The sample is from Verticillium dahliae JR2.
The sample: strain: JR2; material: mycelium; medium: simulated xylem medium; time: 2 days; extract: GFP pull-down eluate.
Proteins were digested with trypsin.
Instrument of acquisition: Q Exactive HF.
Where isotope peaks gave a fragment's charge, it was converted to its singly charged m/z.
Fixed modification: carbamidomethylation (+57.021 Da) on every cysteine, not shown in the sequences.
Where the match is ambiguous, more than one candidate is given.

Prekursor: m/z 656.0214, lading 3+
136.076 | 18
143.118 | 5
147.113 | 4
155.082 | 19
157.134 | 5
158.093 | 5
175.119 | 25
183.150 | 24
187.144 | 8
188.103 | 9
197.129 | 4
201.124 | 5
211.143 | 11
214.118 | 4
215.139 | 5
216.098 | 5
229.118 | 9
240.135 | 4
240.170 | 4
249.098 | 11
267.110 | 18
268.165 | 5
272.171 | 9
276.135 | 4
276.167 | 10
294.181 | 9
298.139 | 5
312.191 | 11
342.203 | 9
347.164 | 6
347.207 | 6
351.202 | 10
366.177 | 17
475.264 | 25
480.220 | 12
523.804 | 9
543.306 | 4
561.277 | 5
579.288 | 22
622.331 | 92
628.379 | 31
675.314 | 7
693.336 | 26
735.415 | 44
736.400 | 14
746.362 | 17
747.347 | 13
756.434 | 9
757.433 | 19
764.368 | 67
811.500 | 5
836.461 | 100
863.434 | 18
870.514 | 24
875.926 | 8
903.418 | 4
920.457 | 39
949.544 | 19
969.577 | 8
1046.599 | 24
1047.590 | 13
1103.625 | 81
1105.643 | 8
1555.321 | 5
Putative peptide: EHVNVNAVGPLTLFQATR (0.99)
Modified residues: none
Elemental formula: C87H140N26O26
Matched intensity: 76%
Backbone bonds with an ion: 16 of 17
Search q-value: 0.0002
Residues the ladder does not order: E1-H2
Explained peaks:
mz,ion
836.461,y7+
622.331,y5+
1103.625,y10+
764.368,b7+
735.415,y6+
920.457,b9+
693.336,b6+
475.264,y4+
175.119,y1+
1046.599,y9+
183.150,PL-CO internal
579.288,b5+
155.082,GP internal
949.544,y8+
267.110,b2+
863.434,b8+
366.177,b3+
746.362,b7-H2O+
747.347,b7-NH3+
480.220,b4+
249.098,b2-H2O+
312.191,PLT internal
211.143,PL internal
276.167,y2+
294.181,PLT-H2O internal
523.804,y9++
187.144,LT-CO internal
675.314,b6-H2O+
347.207,y3+
268.165,GPL internal
561.277,b5-H2O+
215.139,LT internal
158.093,y1-NH3+
276.135,FQ internal
197.129,LT-H2O internal
543.306,y10-H2O++
214.118,VN internal